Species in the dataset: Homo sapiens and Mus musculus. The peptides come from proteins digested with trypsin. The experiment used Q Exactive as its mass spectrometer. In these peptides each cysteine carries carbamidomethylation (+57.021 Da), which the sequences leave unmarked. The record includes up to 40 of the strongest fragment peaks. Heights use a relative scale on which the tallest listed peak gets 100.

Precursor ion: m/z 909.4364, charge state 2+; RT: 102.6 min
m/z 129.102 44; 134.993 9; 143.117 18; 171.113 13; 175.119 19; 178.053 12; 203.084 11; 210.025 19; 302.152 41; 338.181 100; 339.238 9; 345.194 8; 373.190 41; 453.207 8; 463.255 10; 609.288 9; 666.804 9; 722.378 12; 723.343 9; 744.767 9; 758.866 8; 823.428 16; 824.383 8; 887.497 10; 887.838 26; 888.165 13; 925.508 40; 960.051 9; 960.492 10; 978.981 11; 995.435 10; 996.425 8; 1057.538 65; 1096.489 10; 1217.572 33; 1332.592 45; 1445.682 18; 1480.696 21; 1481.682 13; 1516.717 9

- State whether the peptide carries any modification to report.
  No, there is none to report.

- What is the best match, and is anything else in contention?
  GLMAIDCPHTGIVDYR
Estimated probability: 99%

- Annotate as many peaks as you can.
  y2+ (338.181) | y9+ (1057.538) | y11+ (1332.592) | b4+ (373.190) | b3+ (302.152) | y10+ (1217.572) | b14+ (1480.696) | y1+ (175.119) | y12+ (1445.682) | a2+ (143.117) | y7+ (823.428) | b2+ (171.113) | y6+ (722.378) | int MA (203.084) | y8+ (960.492) | b10+ (1096.489) | b9+ (995.435) | y12++ (723.343) | y10++ (609.288) | y13+ (1516.717) | y11++ (666.804) | y13++ (758.866) | y14++ (824.383) | a4+ (345.194) | y3+ (453.207)

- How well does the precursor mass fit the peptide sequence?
  Error -1.0 ppm vs. calculated m/z 909.4373.